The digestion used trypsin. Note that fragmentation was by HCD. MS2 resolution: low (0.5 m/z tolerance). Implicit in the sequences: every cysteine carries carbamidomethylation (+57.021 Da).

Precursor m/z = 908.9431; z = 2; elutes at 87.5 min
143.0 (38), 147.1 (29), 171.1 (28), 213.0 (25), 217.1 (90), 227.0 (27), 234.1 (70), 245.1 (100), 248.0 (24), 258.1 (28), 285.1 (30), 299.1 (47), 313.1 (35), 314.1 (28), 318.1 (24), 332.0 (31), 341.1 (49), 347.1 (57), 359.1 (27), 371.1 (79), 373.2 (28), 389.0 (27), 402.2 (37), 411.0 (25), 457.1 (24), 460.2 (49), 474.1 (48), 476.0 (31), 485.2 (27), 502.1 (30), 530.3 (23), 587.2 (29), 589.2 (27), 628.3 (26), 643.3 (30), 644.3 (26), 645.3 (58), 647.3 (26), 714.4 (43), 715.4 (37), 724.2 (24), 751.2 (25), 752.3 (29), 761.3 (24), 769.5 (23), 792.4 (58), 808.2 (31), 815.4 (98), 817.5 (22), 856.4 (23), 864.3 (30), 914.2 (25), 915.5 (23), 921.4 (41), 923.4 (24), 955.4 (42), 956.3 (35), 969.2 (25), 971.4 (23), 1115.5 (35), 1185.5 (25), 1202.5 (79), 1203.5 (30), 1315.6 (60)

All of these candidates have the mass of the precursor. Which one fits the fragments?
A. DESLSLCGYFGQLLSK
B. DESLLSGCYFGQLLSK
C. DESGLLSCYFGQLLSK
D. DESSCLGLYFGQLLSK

DESGLLSCYFGQLLSK, option C. Matched ions (b and y): 11 for A, 11 for B, 14 for C and 9 for D.

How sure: 0.99
Fragment matches:
y(1): 147.1
y(2): 234.1
y(3): 347.1
y(4): 460.2
y(6): 645.3
y(7): 792.4
y(8): 955.4
y(9): 1115.5
y(10): 1202.5
y(11): 1315.6
b(2): 245.1
b(3): 332.0
b(4): 389.0
b(5): 502.1
y(6)-NH3: 628.3
y(10)-NH3: 1185.5
b(2)-H2O: 227.0
b(4)-H2O: 371.1
a(2): 217.1
a(6): 587.2
y(10) iso1: 1203.5